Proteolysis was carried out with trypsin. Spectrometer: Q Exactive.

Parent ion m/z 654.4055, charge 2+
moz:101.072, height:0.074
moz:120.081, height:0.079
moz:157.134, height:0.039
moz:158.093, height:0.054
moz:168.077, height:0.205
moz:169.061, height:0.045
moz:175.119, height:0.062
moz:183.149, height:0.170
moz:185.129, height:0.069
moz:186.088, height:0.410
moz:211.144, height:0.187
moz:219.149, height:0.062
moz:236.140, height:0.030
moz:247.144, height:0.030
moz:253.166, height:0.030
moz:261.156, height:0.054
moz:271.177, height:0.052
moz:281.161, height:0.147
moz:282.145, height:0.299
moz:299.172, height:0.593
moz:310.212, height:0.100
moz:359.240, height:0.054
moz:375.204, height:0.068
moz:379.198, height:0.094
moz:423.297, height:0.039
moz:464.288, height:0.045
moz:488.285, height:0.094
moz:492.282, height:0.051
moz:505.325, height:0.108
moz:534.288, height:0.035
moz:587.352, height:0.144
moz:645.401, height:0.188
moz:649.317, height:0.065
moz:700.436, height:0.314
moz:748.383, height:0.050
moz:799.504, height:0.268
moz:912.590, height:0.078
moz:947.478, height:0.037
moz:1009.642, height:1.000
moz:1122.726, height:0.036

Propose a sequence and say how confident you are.
- QGLPLVLVEIAR	very strong

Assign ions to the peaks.
175.119 [y1] | 359.240 [y3] | 488.285 [y4] | 587.352 [y5] | 700.436 [y6] | 799.504 [y7] | 912.590 [y8] | 1009.642 [y9] | 505.325 [y9²⁺] | 1122.726 [y10] | 186.088 [b2] | 299.172 [b3] | 168.077 [b2-H2O] | 169.061 [b2-NH3] | 281.161 [b3-H2O] | 282.145 [b3-NH3] | 379.198 [b4-NH3] | 492.282 [b5-NH3] | 101.072 [a1] | 158.093 [a2] | 271.177 [a3] | 645.401 [p-H2O²⁺] | 157.134 [int. IA-CO] | 183.149 [int. LP-CO] | 185.129 [int. IA] | 211.144 [int. LP] | 310.212 [int. PLV] | 423.297 [int. LPLV]

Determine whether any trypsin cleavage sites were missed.
The peptide contains none.

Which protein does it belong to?
Uncharacterized protein (Pden_0910, A1B0H7), residues 105 to 116.

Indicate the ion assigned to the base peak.
Ion: y9. m/z: 1009.642. Corresponds to the last 9 residues (PLVLVEIAR), charge 1+.

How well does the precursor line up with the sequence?
From the calculated m/z, 654.4059, an error of -0.6 ppm follows.